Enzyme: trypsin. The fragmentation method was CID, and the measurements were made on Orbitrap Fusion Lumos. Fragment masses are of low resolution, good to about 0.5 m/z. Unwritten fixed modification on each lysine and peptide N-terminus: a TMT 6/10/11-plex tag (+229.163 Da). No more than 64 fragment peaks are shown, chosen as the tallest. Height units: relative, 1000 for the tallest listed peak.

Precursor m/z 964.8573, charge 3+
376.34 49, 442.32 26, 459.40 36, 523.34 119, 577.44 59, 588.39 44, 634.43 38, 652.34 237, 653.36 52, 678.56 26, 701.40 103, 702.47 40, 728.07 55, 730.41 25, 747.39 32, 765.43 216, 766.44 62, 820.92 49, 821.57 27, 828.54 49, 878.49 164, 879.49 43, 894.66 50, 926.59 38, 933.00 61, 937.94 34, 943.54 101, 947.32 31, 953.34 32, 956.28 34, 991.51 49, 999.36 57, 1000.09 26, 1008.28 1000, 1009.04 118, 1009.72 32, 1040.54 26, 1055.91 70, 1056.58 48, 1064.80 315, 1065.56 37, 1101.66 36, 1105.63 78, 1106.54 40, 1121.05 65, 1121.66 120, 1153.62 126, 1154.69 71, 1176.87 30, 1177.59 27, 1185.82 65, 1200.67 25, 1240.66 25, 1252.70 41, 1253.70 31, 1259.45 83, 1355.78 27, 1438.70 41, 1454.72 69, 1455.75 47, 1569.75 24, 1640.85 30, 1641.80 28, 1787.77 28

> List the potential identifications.
VLSGDPQNLSDVDAFNLLLEM[Oxidation]K
Chance of being right: 0.99

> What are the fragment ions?
| m/z | ion |
|---|---|
| 1008.28 | b(17)++ |
| 1064.80 | b(18)++ |
| 652.34 | y(3)+ |
| 765.43 | y(4)+ |
| 878.49 | y(5)+ |
| 1153.62 | b(9)+ |
| 523.34 | y(2)+ |
| 701.40 | b(5)+ |
| 1259.45 | b(21)++ |
| 1105.63 | y(7)+ |
| 1154.69 | b(9)+ isotope |
| 1454.72 | b(12)+ |
| 1121.05 | b(19)++ |
| 1185.82 | b(20)++ |
| 766.44 | y(4)+ isotope |
| 728.07 | b(12)++ |
| 653.36 | y(3)+ isotope |
| 894.66 | b(15)++ |
| 376.34 | y(1)+ |
| 820.92 | b(14)++ |
| 991.51 | y(6)+ |
| 1455.75 | b(12)+ isotope |
| 879.49 | y(5)+ isotope |
| 1438.70 | y(10)+ |
| 1252.70 | y(8)+ |
| 1106.54 | y(7)+ isotope |
| 702.47 | b(5)+ isotope |
| 926.59 | b(7)+ |
| 747.39 | y(4)-H2O+ |
| 1253.70 | y(8)+ isotope |
| 1640.85 | b(14)+ |
| 1787.77 | b(15)+ |
| 1641.80 | b(14)+ isotope |
| 1355.78 | b(11)+ |
| 442.32 | b(2)+ |
| 1040.54 | b(8)+ |
| 678.56 | b(11)++ |
| 1240.66 | b(10)+ |
| 1569.75 | b(13)+ |

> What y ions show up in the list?
y1, y2, y3, y4, y5, y6, y7, y8 and y10.

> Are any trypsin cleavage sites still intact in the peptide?
No missed sites.

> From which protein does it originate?
TraB domain-containing protein (TRABD, Q9H4I3), residues 29 to 50.